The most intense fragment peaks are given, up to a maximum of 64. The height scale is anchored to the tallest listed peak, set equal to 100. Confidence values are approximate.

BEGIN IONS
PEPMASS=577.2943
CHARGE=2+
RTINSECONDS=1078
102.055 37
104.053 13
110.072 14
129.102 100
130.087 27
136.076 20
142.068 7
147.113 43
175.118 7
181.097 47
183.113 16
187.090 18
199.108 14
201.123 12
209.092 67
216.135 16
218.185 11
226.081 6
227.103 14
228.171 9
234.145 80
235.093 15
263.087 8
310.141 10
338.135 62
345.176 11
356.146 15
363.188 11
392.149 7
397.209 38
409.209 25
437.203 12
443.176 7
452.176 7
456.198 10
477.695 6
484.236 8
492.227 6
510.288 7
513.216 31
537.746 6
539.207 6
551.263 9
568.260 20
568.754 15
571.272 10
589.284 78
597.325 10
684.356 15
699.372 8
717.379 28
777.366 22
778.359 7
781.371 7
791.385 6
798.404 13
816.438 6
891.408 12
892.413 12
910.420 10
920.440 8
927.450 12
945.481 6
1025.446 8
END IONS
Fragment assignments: 147.11: y1 +K, 234.15: y2 +S, 363.19: y3 +E, 492.23: y4 +E, 589.28: y5 +P, 717.38: y6 +K, 945.48: y8 +EV, 209.09: b2 +[-17.0265]-QP, 338.14: b3 +E, 437.20: b4 +V, 920.44: b8, 129.10: y1-H2O, 130.09: y1-NH3, 216.14: y2-H2O, 345.18: y3-H2O, 571.27: y5-H2O, 699.37: y6-H2O, 181.10: a2, 310.14: a3, 409.21: a4, 228.17: int VK, 443.18: int PEES, 102.06: E immonium
Peptide call: [-17.0265]-QPEVKPEESK
Chance of being right: 99%
Mods: cyclisation to pyroglutamate on the N-terminus | Molecular formula: C50H80N12O19 | Monoisotopic mass: 1152.5663 Da | Precursor error: +6.7 ppm
Probable co-eluting peptide: EPENSSIYSK/2 at m/z 577.27, with 227.10: b2, 356.15: b3, 397.21: y3, 597.33: y5, 684.36: y6, 798.40: y7

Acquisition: Cleavage enzyme: trypsin. Mass spectrometer used: Q Exactive.